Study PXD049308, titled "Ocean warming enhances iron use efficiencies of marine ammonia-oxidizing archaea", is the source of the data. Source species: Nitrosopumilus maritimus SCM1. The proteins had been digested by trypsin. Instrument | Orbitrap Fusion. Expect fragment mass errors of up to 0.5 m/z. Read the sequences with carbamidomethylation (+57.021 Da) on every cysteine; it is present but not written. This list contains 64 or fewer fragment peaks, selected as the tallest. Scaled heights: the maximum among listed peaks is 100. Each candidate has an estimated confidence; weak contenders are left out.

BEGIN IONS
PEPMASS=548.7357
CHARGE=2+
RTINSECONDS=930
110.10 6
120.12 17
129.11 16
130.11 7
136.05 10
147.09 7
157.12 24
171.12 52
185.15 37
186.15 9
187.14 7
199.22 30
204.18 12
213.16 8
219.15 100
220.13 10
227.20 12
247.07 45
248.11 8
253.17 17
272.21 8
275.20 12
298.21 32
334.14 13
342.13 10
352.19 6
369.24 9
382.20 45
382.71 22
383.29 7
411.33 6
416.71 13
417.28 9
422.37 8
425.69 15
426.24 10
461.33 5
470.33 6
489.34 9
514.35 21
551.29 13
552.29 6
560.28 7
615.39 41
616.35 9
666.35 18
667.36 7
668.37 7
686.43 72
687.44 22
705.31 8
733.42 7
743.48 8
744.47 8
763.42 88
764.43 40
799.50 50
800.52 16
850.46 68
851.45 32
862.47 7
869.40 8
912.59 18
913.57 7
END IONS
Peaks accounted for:
m/z 219.15: a2
m/z 763.42: y7
m/z 850.46: y8
m/z 382.20: y7 2+
m/z 247.07: b2
m/z 764.43: y7 M+1
m/z 851.45: y8 M+1
m/z 666.35: y6
m/z 120.12: Imm-F
m/z 129.11: y1-H2O
m/z 425.69: y8 2+
m/z 334.14: b3
m/z 551.29: y5
m/z 204.18: y2
m/z 275.20: y3
m/z 422.37: y4
m/z 147.09: y1
m/z 667.36: y6 M+1
m/z 552.29: y5 M+1
Hits:
1) DMSPDEFAGK	firm
Modifications: none
Mass error: +2.3 ppm
Cleavages seen: 8 of 9
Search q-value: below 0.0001
Source protein: ParB-like partition protein (Nmar_1331, A9A2I8)
Location: 249-258
Species: Nitrosopumilus maritimus
Residues the ladder does not order: D1-M2